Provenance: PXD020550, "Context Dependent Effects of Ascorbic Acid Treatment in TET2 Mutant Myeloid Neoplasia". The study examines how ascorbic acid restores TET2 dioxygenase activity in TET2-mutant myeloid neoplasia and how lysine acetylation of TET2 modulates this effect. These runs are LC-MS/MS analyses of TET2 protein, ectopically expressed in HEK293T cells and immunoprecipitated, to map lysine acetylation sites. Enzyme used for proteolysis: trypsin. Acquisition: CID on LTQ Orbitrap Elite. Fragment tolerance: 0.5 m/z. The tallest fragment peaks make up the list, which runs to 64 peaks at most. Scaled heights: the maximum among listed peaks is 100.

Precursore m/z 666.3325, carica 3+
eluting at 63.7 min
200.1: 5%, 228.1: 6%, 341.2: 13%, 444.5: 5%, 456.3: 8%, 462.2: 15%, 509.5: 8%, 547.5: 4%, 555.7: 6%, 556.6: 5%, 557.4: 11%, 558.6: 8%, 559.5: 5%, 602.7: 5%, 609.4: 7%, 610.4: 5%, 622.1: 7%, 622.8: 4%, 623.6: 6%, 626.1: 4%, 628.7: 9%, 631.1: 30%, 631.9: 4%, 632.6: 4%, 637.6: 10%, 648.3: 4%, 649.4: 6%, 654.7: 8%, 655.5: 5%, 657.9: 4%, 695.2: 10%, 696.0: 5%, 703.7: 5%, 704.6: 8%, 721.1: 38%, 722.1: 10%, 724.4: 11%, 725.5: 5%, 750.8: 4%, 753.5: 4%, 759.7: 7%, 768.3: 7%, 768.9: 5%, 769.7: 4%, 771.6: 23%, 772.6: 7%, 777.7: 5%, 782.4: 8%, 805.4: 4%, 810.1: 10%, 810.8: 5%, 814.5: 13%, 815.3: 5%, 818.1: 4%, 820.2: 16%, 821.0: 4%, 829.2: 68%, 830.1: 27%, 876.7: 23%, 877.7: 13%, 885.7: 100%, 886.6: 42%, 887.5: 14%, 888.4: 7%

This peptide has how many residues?
A total of 17 residues.

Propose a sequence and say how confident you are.
- NLLDTPVKTQYDFPSCR [0.99]

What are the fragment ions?
462.2 y4 | 609.4 y5 | 724.4 y6 | 887.5 y7 | 721.1 y12++ | 771.6 y13++ | 829.2 y14++ | 885.7 y15++ | 341.2 b3 | 456.3 b4 | 557.4 b5 | 753.5 b7 | 637.6 b11++ | 695.2 b12++ | 820.2 y14-H2O++ | 876.7 y15-H2O++ | 628.7 y16+++ or b11-H2O++ | 888.4 y7 iso1

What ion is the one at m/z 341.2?
m/z 341.2 corresponds to b3, i.e. the first 3 residues (NLL), charge 1+.